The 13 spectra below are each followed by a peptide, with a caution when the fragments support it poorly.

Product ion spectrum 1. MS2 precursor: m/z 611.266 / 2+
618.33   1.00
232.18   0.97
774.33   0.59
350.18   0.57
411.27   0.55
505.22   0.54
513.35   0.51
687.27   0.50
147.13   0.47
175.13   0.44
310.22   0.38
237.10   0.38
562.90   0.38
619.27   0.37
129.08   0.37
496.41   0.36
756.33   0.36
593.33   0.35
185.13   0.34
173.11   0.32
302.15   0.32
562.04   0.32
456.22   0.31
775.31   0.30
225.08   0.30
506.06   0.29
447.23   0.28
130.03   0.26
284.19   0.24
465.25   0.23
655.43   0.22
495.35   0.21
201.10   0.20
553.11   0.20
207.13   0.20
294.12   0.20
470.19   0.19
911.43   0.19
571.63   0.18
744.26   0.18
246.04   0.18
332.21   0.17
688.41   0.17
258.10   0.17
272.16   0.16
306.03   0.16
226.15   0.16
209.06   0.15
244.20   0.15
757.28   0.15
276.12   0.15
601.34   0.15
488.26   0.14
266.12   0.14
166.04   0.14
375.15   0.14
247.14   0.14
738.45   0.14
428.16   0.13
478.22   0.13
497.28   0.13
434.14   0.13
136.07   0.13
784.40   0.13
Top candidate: IVHSS(ph)PSSDGR
Match probability: 0.75
Alternative assignments: IVHS(ph)SPSSDGR - 0.25
The peaks do not settle the modification site.
Fragment assignments (first sequence):
175.13	y1
232.18	y2
434.14	y4
618.33	y6
505.22	y9^2+
350.18	b3
601.34	y6-NH3
687.27	y7-H3PO4
774.33	y8-H3PO4
911.43	y9-H3PO4
456.22	y9-H3PO4^2+
332.21	b3-H2O
302.15	b6-H3PO4^2+
185.13	a2
562.04	p-H3PO4^2+
619.27	y6 isotope
688.41	y7-H3PO4 isotope
775.31	y8-H3PO4 isotope

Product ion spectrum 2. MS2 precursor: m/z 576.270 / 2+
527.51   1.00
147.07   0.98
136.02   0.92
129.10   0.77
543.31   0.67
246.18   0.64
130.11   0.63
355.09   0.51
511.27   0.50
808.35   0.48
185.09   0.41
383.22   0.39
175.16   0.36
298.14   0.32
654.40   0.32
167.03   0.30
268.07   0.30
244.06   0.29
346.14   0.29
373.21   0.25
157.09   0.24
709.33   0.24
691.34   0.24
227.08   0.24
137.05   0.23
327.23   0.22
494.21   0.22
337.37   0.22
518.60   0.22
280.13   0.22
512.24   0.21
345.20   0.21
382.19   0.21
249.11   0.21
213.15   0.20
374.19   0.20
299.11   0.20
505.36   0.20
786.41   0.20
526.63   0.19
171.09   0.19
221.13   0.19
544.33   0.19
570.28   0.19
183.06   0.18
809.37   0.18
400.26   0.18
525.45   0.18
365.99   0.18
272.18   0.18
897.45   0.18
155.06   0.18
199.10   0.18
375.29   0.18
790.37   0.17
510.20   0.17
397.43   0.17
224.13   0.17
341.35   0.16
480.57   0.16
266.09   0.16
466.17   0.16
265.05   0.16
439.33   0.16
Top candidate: S(ph)PTDQPTVVK
Match probability: 0.90
Alternative assignments: SPT(ph)DQPTVVK - 0.10
The peaks do not settle the modification site.
Mods: phosphorylation on S1
Formula: C46H79N12O20P
Intensity explained: 42%
Fragment assignments (first sequence):
147.07	y1
246.18	y2
345.20	y3
543.31	y5
272.18	y5^2+
786.41	y7
265.05	b2
365.99	b3
129.10	y1-H2O
167.03	b2-H3PO4
268.07	b3-H3PO4
383.22	b4-H3PO4
511.27	b5-H3PO4
709.33	b7-H3PO4
808.35	b8-H3PO4
327.23	y3-H2O or y6-H2O^2+
527.51	p-H3PO4^2+
512.24	b5-H3PO4 isotope
544.33	y5 isotope
809.37	b8-H3PO4 isotope

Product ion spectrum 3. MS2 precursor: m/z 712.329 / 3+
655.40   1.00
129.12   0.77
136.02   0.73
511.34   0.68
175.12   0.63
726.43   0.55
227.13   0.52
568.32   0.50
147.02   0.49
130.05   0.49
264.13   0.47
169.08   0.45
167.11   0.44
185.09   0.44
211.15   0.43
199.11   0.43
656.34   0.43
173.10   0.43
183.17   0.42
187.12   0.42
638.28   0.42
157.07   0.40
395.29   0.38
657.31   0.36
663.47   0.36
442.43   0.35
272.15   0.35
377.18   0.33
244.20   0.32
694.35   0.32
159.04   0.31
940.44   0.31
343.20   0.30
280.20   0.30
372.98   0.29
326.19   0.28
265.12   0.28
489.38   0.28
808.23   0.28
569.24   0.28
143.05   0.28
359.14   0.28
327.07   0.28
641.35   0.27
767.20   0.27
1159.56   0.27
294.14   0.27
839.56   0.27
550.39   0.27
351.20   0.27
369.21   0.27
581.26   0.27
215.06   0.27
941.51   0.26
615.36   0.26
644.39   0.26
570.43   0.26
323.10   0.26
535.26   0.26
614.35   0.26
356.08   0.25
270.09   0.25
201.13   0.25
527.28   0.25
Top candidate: unknown

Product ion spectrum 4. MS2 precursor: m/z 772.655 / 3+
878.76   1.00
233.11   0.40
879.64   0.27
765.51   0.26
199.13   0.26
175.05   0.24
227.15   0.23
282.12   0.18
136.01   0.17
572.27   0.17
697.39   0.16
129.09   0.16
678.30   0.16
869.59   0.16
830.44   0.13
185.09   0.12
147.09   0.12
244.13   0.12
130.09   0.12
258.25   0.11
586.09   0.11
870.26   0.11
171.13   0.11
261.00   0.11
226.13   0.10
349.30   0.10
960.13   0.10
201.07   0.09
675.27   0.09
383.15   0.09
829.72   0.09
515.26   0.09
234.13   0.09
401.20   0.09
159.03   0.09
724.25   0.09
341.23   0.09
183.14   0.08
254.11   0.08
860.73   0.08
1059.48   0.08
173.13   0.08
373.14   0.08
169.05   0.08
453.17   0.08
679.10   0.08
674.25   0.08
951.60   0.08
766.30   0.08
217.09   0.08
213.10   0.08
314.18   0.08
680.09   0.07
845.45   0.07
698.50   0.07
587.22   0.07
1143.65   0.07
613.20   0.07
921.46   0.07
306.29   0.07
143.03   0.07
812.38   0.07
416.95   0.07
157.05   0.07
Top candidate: DSPYPESSPDMAEDLS(ph)PSRR
Match probability: 0.98
Mods: phosphorylation on S16
Formula: C92H143N26O40PS
Intensity explained: 39%
Fragment assignments:
515.26	y4
258.25	y4^2+
453.17	y11^3+
878.76	y15^2+
157.05	y1-H2O
314.18	y2-NH3
401.20	y3-NH3
697.39	y6-H3PO4
349.30	y6-H3PO4^2+
812.38	y7-H3PO4
1143.65	y10-H3PO4
572.27	y10-H3PO4^2+
765.51	y14-H3PO4^2+
185.09	b2-H2O
282.12	b3-H2O
845.45	b8-H2O
175.05	y1 or a2
136.01	immonium Y
698.50	y6-H3PO4 isotope

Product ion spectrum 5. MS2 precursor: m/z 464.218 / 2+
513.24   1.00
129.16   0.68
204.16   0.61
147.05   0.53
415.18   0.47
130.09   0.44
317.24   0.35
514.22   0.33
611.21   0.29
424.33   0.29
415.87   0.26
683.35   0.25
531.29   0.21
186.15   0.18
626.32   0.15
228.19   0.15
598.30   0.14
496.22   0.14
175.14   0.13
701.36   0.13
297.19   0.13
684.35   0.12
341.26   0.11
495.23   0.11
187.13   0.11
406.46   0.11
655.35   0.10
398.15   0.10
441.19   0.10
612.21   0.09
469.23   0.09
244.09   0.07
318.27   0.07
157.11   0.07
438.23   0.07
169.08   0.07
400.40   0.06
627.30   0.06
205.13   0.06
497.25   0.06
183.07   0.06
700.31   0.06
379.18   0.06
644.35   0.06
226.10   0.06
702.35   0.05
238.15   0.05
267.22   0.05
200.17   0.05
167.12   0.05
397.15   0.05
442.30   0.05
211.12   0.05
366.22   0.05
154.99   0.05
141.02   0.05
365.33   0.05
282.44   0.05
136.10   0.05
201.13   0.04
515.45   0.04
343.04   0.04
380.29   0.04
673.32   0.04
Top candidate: RAS(ph)TDLGK
Match probability: 0.55
Alternative assignments: RAST(ph)DLGK - 0.40
The peaks do not settle the modification site.
Fragment assignments (first sequence):
147.05	y1
204.16	y2
317.24	y3
700.31	y6
228.19	b2
496.22	b4
611.21	b5
186.15	y2-H2O
673.32	y7-H3PO4
211.12	b2-NH3
297.19	b3-H3PO4
398.15	b4-H3PO4
513.24	b5-H3PO4
626.32	b6-H3PO4
683.35	b7-H3PO4
129.16	a1
200.17	a2
415.18	p-H3PO4^2+
497.25	b4 isotope
514.22	b5-H3PO4 isotope
612.21	b5 isotope
627.30	b6-H3PO4 isotope
684.35	b7-H3PO4 isotope

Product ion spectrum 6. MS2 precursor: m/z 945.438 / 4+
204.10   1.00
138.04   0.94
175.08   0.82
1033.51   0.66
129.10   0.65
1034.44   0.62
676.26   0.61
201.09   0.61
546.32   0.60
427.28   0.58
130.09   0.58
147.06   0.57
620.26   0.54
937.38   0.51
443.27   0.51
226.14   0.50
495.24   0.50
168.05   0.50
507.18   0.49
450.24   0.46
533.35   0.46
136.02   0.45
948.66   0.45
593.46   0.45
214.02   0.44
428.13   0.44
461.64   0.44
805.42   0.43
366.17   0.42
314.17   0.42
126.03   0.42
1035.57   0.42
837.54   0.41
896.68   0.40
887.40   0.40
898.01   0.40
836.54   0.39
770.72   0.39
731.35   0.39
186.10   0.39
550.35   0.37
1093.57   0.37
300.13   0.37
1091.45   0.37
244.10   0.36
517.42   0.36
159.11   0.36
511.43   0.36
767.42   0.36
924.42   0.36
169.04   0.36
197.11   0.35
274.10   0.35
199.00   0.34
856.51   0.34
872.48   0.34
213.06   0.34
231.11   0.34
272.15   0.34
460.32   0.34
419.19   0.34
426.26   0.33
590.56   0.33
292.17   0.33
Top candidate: no reliable match

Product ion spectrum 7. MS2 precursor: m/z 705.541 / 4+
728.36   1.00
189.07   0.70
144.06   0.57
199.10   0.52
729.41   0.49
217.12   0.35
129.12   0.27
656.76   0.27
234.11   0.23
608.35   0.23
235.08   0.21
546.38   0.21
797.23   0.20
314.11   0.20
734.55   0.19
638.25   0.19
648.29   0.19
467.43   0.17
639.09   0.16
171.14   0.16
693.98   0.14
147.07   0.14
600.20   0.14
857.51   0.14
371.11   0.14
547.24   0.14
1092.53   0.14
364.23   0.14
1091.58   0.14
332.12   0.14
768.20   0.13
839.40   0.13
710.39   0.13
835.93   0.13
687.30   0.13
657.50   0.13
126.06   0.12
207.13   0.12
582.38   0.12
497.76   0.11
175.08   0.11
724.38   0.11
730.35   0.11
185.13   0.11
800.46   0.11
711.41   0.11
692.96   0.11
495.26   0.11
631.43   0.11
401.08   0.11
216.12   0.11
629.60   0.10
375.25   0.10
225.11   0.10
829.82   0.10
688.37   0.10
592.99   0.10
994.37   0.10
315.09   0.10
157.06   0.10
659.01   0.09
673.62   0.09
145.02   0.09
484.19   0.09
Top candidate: no peptide assigned

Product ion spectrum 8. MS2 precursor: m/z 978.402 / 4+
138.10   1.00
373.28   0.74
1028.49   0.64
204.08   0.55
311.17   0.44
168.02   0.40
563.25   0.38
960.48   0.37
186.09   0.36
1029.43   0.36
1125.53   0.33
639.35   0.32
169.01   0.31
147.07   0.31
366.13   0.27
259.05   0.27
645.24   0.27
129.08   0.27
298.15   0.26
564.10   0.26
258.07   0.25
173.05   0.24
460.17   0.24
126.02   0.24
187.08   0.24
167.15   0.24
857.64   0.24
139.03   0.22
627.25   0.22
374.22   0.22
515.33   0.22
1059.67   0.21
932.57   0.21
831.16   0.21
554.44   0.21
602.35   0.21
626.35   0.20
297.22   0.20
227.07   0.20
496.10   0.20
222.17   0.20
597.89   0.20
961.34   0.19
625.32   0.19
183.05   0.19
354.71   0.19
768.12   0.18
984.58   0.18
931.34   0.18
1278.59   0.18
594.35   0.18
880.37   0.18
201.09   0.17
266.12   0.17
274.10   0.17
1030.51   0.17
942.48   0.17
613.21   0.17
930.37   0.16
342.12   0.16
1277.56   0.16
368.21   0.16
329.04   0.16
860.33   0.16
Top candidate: none found

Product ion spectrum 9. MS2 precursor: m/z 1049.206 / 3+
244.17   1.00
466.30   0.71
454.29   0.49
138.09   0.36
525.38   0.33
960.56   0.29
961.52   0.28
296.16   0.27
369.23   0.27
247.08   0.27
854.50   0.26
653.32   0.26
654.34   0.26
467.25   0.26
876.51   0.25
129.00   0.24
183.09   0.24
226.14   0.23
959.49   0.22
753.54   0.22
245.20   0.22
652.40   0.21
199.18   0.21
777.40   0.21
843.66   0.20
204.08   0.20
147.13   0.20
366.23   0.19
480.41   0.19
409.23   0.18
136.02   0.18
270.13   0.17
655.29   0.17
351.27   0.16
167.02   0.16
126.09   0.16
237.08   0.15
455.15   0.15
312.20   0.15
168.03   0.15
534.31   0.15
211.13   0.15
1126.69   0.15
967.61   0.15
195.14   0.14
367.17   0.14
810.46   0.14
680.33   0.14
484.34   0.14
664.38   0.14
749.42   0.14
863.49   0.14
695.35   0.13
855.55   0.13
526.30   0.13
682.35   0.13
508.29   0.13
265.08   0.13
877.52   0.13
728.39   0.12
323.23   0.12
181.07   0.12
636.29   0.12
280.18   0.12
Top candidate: no peptide assigned

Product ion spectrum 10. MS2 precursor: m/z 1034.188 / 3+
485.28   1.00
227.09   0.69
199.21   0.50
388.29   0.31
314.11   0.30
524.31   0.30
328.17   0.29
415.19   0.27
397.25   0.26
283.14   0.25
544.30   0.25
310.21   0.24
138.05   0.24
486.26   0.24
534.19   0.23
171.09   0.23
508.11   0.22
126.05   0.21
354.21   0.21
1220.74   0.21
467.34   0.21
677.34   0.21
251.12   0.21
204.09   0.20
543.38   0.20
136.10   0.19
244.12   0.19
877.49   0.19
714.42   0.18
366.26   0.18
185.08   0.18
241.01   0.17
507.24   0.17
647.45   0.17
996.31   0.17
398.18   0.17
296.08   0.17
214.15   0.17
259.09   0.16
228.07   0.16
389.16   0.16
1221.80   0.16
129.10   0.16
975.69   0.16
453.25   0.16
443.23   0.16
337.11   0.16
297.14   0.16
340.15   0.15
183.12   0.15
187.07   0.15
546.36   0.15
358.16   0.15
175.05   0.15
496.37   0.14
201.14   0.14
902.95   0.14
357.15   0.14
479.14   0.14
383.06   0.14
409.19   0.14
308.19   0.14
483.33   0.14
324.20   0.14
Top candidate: no confident match

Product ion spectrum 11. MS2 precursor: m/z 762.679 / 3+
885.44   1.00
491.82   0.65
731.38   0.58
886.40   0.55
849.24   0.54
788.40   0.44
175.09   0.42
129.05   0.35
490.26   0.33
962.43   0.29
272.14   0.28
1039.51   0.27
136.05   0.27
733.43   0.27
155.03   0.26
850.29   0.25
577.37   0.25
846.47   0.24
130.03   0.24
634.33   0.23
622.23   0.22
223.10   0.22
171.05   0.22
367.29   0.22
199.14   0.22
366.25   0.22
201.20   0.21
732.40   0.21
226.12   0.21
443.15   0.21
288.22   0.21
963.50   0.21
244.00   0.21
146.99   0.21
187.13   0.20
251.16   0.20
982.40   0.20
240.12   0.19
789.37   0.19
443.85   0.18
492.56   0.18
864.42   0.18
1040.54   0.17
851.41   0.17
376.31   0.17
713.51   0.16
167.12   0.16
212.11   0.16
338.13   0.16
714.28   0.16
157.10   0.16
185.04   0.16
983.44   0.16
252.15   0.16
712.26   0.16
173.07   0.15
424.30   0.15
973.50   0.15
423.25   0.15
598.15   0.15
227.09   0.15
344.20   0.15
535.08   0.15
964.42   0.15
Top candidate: HISS(ph)SQELLGDGPPGPGSPMSR
Match probability: 0.45
Alternative assignments: HISSS(ph)QELLGDGPPGPGSPMSR - 0.40; HIS(ph)SSQELLGDGPPGPGSPMSR - 0.15
The peaks do not settle the modification site.
Fragment assignments (first sequence):
175.09	y1
490.26	y4
577.37	y5
634.33	y6
731.38	y7
366.25	y7^2+
788.40	y8
885.44	y9
982.40	y10
491.82	y10^2+
1039.51	y11
251.16	b2
338.13	b3
849.24	b7
962.43	b8
157.10	y1-H2O
622.23	b6-H3PO4
376.31	b7-H3PO4^2+
864.42	b8-H3PO4
846.47	b17-H2O^2+
223.10	a2
732.40	y7 isotope
789.37	y8 isotope
850.29	b7 isotope
886.40	y9 isotope
963.50	b8 isotope
983.44	y10 isotope
1040.54	y11 isotope

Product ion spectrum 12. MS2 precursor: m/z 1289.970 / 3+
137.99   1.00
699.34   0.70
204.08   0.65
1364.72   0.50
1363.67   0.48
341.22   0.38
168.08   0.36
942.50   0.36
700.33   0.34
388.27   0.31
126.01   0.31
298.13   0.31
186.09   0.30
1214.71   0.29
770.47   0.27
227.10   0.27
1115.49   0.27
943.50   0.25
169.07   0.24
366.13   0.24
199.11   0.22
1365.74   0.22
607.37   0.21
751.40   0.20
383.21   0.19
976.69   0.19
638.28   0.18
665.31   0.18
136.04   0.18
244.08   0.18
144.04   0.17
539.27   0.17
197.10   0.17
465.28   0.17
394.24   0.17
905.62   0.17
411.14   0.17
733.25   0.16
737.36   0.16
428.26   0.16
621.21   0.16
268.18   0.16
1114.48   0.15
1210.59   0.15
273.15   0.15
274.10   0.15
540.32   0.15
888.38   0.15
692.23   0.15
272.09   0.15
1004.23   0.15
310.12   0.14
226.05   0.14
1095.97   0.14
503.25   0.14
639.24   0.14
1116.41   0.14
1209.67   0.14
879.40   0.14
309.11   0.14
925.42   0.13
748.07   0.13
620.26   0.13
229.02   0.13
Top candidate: unidentified

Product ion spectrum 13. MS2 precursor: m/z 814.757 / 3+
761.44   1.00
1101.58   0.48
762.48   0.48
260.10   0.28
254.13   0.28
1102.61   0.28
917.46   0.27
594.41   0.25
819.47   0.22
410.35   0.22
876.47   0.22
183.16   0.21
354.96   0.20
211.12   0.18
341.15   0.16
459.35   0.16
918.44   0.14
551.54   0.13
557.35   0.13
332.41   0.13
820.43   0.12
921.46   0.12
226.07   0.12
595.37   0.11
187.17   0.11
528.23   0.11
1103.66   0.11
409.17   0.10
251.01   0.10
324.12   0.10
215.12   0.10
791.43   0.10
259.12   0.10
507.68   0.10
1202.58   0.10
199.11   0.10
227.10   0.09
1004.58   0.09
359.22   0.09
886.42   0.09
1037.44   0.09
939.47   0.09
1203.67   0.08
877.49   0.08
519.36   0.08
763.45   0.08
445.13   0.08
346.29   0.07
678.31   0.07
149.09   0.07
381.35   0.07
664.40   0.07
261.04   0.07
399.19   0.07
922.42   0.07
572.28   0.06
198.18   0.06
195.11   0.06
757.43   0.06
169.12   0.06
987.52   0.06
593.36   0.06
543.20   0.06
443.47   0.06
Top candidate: RPGTLS(ph)PQPLLTPQDPAALSFR
Match probability: 0.85
Alternative assignments: RPGT(ph)LSPQPLLTPQDPAALSFR - 0.10
The peaks do not settle the modification site.
Mods: phosphorylation on S6
Formula: C106H173N30O34P
Intensity explained: 56%
Fragment assignments (first sequence):
409.17	y3
593.36	y5
664.40	y6
761.44	y7
381.35	y7^2+
876.47	y8
1004.58	y9
1101.58	y10
551.54	y10^2+
1202.58	y11
254.13	b2
917.46	b8
507.68	b9^2+
987.52	y9-NH3
594.41	b6-H3PO4
346.29	b7-H3PO4^2+
819.47	b8-H3PO4
410.35	b8-H3PO4^2+
572.28	b11-H3PO4^2+
595.37	b6-H3PO4 isotope
762.48	y7 isotope
820.43	b8-H3PO4 isotope
877.49	y8 isotope
918.44	b8 isotope
1102.61	y10 isotope
1203.67	y11 isotope

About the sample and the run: The sample originates from Mus musculus. The experiment used Orbitrap Fusion Lumos as its mass spectrometer. Fragment masses are of low resolution, good to about 0.5 m/z.